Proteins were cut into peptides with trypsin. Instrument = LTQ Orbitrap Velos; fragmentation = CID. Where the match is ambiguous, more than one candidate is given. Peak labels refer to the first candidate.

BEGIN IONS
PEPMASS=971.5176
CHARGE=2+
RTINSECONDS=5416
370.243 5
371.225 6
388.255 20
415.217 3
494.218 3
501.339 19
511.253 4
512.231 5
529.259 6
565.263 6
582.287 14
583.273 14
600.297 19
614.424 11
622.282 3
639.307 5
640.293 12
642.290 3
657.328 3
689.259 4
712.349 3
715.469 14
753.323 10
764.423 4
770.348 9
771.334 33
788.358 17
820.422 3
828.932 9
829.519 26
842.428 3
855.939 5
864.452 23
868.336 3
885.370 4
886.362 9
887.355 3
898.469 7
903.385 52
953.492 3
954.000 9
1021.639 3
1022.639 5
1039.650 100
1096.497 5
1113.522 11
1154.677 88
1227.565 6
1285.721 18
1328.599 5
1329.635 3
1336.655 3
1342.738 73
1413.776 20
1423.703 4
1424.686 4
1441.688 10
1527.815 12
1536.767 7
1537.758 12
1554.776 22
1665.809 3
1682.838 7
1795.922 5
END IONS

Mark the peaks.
[(388.26, "y3 +QLK"), (501.34, "y4 +I"), (614.42, "y5 +L"), (715.47, "y6 +T"), (829.52, "y7 +N"), (1039.65, "y9 +PI"), (1154.68, "y10 +D"), (1285.72, "y11 +M"), (1342.74, "y12 +G"), (1413.78, "y13 +A"), (1527.82, "y14 +N"), (828.93, "y15^2 +E"), (864.45, "y16^2 +A"), (415.22, "b4"), (529.26, "b5 +N"), (600.30, "b6 +A"), (788.36, "b8 +GM"), (903.39, "b9 +D"), (1113.52, "b11 +PI"), (1227.57, "b12 +N"), (1441.69, "b14 +TL"), (1554.78, "b15 +I"), (1682.84, "b16 +Q"), (1795.92, "b17 +L"), (370.24, "y3-18"), (371.23, "y3-17"), (1021.64, "y9-18"), (820.42, "y15-17^2"), (855.94, "y16-17^2"), (511.25, "b5-18"), (512.23, "b5-17"), (582.29, "b6-18"), (583.27, "b6-17"), (639.31, "b7-18"), (640.29, "b7-17"), (770.35, "b8-18"), (771.33, "b8-17"), (885.37, "b9-18"), (886.36, "b9-17"), (1096.50, "b11-17"), (1536.77, "b15-18"), (1537.76, "b15-17"), (1665.81, "b16-17")]

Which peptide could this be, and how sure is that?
{"TLAENAGMDPINTLIQLK": "near certain, 99%"}

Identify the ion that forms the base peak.
Identity of m/z 1039.650: y9 - the last 9 residues (PINTLIQLK), charge 1+.